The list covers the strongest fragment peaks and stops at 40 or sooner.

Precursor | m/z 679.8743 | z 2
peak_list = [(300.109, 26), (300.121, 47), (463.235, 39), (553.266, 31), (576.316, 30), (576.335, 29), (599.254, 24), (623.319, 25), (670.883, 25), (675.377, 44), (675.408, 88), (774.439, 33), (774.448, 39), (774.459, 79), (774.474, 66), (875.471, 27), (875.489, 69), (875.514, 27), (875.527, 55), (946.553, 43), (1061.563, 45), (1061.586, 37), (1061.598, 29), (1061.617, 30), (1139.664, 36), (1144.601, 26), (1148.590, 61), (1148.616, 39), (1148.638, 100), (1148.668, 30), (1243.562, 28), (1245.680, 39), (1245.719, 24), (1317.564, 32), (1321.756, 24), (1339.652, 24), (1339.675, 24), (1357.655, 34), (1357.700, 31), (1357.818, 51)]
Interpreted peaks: y4 = 463.24, y5 +L = 576.32, y6 +V = 675.38, y7 +V = 774.45, y8 +T = 875.49, y9 +A = 946.55, y10 +D = 1061.56, y11 +S = 1148.59, y12 +P = 1245.68, y12++ = 623.32, b11-H2O = 1148.64, p-H2O++ = 670.88, int PSD = 300.12
Leading candidate: LPSDATVVLNRSS [99%]
Elemental formula: C57H99N17O21
Precursor error: +10.2 ppm
Backbone bonds with an ion: 9 of 12
Source protein: Lysosome-associated membrane glycoprotein 1 (LAMP1, P11279)
Taxon: Homo sapiens
Residues whose order the peaks leave open: N10-S13

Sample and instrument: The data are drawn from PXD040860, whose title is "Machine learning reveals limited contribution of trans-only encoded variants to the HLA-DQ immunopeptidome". Taxonomy: Homo sapiens. The samples were not digested with a protease. The mass spectrometer was TripleTOF 5600.